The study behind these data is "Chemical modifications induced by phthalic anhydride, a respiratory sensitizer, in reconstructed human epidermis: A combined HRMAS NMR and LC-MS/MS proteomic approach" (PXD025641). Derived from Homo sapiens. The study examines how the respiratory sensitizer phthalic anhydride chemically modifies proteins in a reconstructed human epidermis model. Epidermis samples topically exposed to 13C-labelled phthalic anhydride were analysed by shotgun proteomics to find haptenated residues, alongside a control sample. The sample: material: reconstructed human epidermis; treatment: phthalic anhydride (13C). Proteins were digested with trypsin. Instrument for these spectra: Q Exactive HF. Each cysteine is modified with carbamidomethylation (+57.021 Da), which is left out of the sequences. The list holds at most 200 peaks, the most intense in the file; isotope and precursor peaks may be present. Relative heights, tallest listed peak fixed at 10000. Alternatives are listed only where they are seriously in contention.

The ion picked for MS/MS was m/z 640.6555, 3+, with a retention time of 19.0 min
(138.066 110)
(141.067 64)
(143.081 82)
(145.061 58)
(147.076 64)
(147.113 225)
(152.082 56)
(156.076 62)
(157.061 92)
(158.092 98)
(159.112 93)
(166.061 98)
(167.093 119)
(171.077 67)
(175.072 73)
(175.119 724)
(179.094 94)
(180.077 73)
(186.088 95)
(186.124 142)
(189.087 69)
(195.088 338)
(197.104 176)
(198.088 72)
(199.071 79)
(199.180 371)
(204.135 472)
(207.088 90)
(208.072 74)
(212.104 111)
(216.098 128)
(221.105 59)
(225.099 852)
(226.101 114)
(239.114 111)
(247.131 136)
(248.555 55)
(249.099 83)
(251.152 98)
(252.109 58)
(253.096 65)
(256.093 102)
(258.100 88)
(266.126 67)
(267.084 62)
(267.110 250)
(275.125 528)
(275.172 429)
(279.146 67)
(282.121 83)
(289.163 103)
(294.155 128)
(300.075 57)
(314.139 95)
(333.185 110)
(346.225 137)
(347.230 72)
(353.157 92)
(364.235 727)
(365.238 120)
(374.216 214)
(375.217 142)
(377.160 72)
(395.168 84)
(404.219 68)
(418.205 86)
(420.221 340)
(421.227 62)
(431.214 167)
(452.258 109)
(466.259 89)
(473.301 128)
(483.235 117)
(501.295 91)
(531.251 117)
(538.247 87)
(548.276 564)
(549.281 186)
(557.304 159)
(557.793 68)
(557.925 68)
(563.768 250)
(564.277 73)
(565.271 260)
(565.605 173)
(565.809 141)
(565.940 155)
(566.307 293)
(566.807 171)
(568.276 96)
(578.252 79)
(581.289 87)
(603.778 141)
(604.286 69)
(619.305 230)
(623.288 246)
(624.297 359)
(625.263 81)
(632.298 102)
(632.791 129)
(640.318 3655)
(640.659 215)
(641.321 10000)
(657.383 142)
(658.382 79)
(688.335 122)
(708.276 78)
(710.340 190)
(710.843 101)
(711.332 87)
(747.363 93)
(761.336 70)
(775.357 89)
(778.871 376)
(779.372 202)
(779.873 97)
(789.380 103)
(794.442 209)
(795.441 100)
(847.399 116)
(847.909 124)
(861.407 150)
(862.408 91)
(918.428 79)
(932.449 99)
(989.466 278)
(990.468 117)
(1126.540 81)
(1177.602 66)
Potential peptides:
#1 LIHHGVHHGANQAGSEAGK (prob. 0.99)
Modifications: none; Monoisotopic mass: 1918.9510 Da; Mass error: -3.3 ppm; Protein match: Suprabasin (SBSN, Q6UWP8); Residues: 133-151; Organism: Homo sapiens
Fragment ions: 147.11 -> y1 +K, 204.14 -> y2 +G, 275.17 -> y3 +A, 404.22 -> y4 +E, 619.31 -> y7 +AGS, 747.36 -> y8 +Q, 861.41 -> y9 +N, 932.45 -> y10 +A, 989.47 -> y11 +G, 563.77 -> y12++ +H, 632.30 -> y13++ +H, 710.34 -> y15++ +GV, 778.87 -> y16++ +H, 847.40 -> y17++ +H, 565.27 -> y17+++, 364.24 -> b3 +LIH, 501.30 -> b4 +H, 251.15 -> b4++, 657.38 -> b6 +GV, 794.44 -> b7 +H, 466.26 -> b8++ +H, 186.12 -> y2-H2O, 266.13 -> y6-NH3++, 623.29 -> y13-H2O++, 346.23 -> b3-H2O, 199.18 -> a2, 473.30 -> a4, 640.66 -> prec+++, 198.09 -> int(AGS-H2O), 216.10 -> int(AGS), 294.16 -> int(HGV), 431.21 -> int(HHGV), 347.23 -> b3-H2O M+1, 365.24 -> b3 M+1, 565.61 -> y17+++ M+1, 565.94 -> y17+++ M+2, 658.38 -> b6 M+1, 710.84 -> y15++ M+1, 779.37 -> y16++ M+1, 779.87 -> y16++ M+2, 795.44 -> b7 M+1, 862.41 -> y9 M+1, 990.47 -> y11 M+1